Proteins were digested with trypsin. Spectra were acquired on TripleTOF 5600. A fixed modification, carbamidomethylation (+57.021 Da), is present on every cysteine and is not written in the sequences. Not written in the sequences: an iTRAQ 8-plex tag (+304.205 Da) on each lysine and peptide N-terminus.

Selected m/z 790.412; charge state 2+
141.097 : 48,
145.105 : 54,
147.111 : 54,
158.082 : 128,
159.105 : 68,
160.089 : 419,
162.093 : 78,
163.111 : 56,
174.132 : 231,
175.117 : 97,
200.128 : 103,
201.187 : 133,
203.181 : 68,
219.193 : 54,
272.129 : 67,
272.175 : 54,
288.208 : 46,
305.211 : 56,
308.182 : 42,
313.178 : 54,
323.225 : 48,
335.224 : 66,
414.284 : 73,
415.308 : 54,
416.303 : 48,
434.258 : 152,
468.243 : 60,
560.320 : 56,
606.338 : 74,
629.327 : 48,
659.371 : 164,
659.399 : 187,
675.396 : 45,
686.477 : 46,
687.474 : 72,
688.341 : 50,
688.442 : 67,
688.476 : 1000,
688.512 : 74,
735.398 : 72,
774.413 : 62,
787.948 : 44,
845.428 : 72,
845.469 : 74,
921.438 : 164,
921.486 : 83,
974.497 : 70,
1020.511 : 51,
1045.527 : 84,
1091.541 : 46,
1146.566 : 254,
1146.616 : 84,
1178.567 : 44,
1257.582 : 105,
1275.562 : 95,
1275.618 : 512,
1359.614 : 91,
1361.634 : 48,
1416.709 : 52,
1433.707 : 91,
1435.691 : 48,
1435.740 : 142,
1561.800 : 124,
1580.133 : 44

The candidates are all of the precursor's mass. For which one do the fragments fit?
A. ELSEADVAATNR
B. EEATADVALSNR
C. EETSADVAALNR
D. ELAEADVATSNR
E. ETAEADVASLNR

E, ETAEADVASLNR.

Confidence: very strong, 99%
Peaks accounted for: 175.117 y1, 305.211 cleaved tag, 434.258 b1, 560.320 y5, 606.338 b3, 659.371 y6, 774.413 y7, 921.438 b6, 974.497 y9, 1020.511 b7, 1045.527 y10, 1091.541 b8, 1146.566 y11, 1178.567 b9